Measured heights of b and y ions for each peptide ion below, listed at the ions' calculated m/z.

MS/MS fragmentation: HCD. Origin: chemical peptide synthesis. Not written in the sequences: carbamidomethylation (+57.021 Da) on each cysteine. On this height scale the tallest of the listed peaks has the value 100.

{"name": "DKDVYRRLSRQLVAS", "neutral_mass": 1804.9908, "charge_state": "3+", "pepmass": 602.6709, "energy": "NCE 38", "mz_values": [106.050,177.087,244.129,359.156,467.249,515.312,523.791,645.357,673.399,674.894,724.428,760.431,765.929,781.942,815.463,873.515], "intensity_values": [100,76,29,57,33,38,10,38,10,14,43,19,24,38,19,33], "annotation": ["y1","y2","b2","b3","b7(2+)","y9(2+)","b8(2+)","b10(2+)","y6","y11(2+)","y12(2+)","y7","b12(2+)","y13(2+)","b13(2+)","y8"]}

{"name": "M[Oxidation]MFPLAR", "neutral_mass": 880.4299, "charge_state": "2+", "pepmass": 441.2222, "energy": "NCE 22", "mz_values": [175.119,228.650,246.156,279.083,302.184,359.240,426.152,456.293,603.361,734.402], "intensity_values": [4,5,5,35,5,2,43,100,73,18], "annotation": ["y1","y4(2+)","y2","b2","y5(2+)","y3","b3","y4","y5","y6"]}

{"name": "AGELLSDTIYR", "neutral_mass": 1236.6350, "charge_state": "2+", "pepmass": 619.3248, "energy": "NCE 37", "mz_values": [129.066,175.119,258.108,338.182,371.193,434.232,451.266,484.277,552.314,667.341,754.373,867.457,980.541,1109.584,1166.605], "intensity_values": [31,20,70,9,18,3,5,2,52,19,100,75,22,2,2], "annotation": ["b2","y1","b3","y2","b4","y7(2+)","y3","b5","y4","y5","y6","y7","y8","y9","y10"]}

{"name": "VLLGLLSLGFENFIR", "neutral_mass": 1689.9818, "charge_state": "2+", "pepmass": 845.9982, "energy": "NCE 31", "mz_values": [175.119,213.160,288.203,326.244,383.265,435.271,496.349,549.314,609.433,678.357,696.465,825.425,882.447,995.531,1082.563,1195.647,1308.731,1365.753,1478.837], "intensity_values": [17,47,5,7,43,5,24,17,5,10,1,18,100,38,99,67,10,28,12], "annotation": ["y1","b2","y2","b3","b4","y3","b5","y4","b6","y5","b7","y6","y7","y8","y9","y10","y11","y12","y13"]}

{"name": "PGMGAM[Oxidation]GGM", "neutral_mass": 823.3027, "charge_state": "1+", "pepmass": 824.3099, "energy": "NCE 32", "mz_values": [150.058,155.081,264.101,286.122,343.143,411.137,414.181,539.195,561.216,670.236,727.257], "intensity_values": [12,41,17,23,66,42,100,19,29,19,19], "annotation": ["y1","b2","y3","b3","b4","y4","b5","y6","b6","y7","y8"]}

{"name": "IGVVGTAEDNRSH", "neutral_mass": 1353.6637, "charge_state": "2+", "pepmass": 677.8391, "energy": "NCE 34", "mz_values": [156.077,171.113,243.109,270.181,369.250,379.165,399.210,414.683,426.271,465.207,493.718,513.253,543.252,592.786,621.297,628.280,757.322,828.359,929.407,986.429,1085.497,1184.565,1199.601,1241.587], "intensity_values": [15,33,5,72,4,1,3,6,1,8,17,40,23,3,6,17,24,33,24,100,31,1,1,5], "annotation": ["y1","b2","y2","b3","b4","y6(2+)","y3","y7(2+)","b5","y8(2+)","y9(2+)","y4","y10(2+)","y11(2+)","y12(2+)","y5","y6","y7","y8","y9","y10","y11","b12","y12"]}

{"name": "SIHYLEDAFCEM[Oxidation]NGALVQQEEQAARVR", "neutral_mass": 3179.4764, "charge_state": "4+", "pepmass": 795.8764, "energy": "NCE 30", "mz_values": [175.119,201.123,320.174,338.182,415.236,465.222,501.246,538.756,543.786,607.815,614.330,657.350,702.334,713.892,743.372,749.410,777.921,834.942,858.399,908.460,929.436,972.981,1052.997,1076.505,1236.535,1365.578], "intensity_values": [16,3,8,25,3,9,24,4,4,23,16,43,9,51,19,33,100,99,32,44,80,37,27,28,4,4], "annotation": ["y1","b2","y8(3+)","b3","y7(2+)","b8(2+)","b4","b9(2+)","y9(2+)","y10(2+)","b5","y11(2+)","y18(3+)","y12(2+)","b6","y13(2+)","y14(2+)","y15(2+)","b7","y16(2+)","b8","y17(2+)","y18(2+)","b9","b10","b11"]}

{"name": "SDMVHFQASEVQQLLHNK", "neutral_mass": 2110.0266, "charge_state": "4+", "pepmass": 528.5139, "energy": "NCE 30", "mz_values": [131.081,147.113,203.066,261.156,312.695,334.107,398.215,399.219,440.754,490.288,511.299,554.809,560.294,570.234,593.316,598.325,624.383,633.844,636.996,675.339,697.873,752.441,771.407,839.937,880.500,889.471,916.398,979.568,1132.473], "intensity_values": [23,22,100,64,7,11,86,16,7,23,78,5,84,7,32,30,72,30,97,61,14,72,45,45,54,7,16,16,16], "annotation": ["y2(2+)","y1","b2","y2","y5(2+)","b3","y3","y10(3+)","y7(2+)","y8(2+)","y4","y9(2+)","y14(3+)","b5","y15(3+)","y10(2+)","y5","y11(2+)","y16(3+)","y17(3+)","y12(2+)","y6","y13(2+)","y14(2+)","y7","y15(2+)","b8","y8","b10"]}

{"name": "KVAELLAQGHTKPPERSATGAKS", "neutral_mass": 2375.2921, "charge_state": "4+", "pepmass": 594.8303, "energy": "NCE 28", "mz_values": [106.050,550.788,650.357,715.059,717.050,750.073], "intensity_values": [12,25,12,75,100,50], "annotation": ["y1","y11(2+)","y19(3+)","b21(3+)","y21(3+)","y22(3+)"]}

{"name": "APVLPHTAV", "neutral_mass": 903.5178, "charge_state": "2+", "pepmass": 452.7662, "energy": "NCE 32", "mz_values": [118.086,169.097,189.123,268.166,290.171,308.184,358.708,381.250,417.248,427.230,524.283,615.361,637.367,716.409,736.435,833.488], "intensity_values": [5,54,7,22,5,5,23,6,46,36,100,3,45,4,24,7], "annotation": ["y1","b2","y2","b3","y3","b6(2+)","b7(2+)","b4","y8(2+)","y4","y5","b6","y6","b7","y7","y8"]}

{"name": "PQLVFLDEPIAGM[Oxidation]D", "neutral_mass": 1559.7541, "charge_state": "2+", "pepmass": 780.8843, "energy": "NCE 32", "mz_values": [226.119,281.080,338.102,339.203,409.139,438.271,585.340,619.276,698.424,813.451,942.493,1039.546,1152.630], "intensity_values": [81,72,55,100,58,64,35,70,27,30,55,10,12], "annotation": ["b2","y2","y3","b3","y4","b4","b5","y6","b6","b7","b8","b9","b10"]}

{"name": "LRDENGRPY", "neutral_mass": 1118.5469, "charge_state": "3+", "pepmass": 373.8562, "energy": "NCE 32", "mz_values": [182.081,193.113,270.192,279.134,385.219,421.217,435.235,492.257,503.739,514.262,606.299,628.305,685.326], "intensity_values": [18,4,22,82,57,7,10,100,14,45,22,4,14], "annotation": ["y1","b3(2+)","b2","y2","b3","b7(2+)","y3","y4","y8(2+)","b4","y5","b5","b6"]}

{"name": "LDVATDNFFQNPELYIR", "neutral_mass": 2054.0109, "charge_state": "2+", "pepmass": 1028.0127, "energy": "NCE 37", "mz_values": [175.119,229.118,288.203,328.187,399.224,451.266,500.271,564.350,615.298,693.393,729.341,790.446,876.410,904.489,1032.547,1179.616,1326.684,1440.727,1555.754,1656.802,1727.839], "intensity_values": [60,72,27,48,9,42,2,50,4,6,4,100,4,44,40,58,21,18,12,11,4], "annotation": ["y1","b2","y2","b3","b4","y3","b5","y4","b6","y5","b7","y6","b8","y7","y8","y9","y10","y11","y12","y13","y14"]}

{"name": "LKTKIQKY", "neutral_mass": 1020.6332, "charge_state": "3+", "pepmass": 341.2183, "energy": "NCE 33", "mz_values": [182.081,242.186,310.176,340.211,343.234,390.734,438.235,454.782,551.319,679.414,780.461], "intensity_values": [50,15,100,13,35,26,29,23,42,28,35], "annotation": ["y1","b2","y2","y5(2+)","b3","y6(2+)","y3","y7(2+)","y4","y5","y6"]}